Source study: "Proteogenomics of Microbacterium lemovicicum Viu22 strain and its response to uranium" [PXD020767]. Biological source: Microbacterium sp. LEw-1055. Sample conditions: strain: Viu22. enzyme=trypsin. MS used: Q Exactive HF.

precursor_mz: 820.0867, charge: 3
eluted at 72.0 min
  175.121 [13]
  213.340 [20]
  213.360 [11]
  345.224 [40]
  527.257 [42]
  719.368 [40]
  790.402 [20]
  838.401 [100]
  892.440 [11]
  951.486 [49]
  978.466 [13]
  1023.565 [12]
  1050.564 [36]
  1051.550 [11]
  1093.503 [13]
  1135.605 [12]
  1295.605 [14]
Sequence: RPTGDPVDIVITTDSTATTGDVAR, strong, 90%
Mods: none; Chemical formula: C102H172N30O40; Calculated monoisotopic mass: 2457.2347 Da; Mass error: +1.4 ppm; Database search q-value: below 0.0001; Observed mass: 2457.238 Da
Assignments:
  175.121 y1
  345.224 y3
  527.257 b5
  719.368 y7
  790.402 y8
  838.401 b8
  951.486 b9
  978.466 y10
  1050.564 b10
  1093.503 y11
  1295.605 y13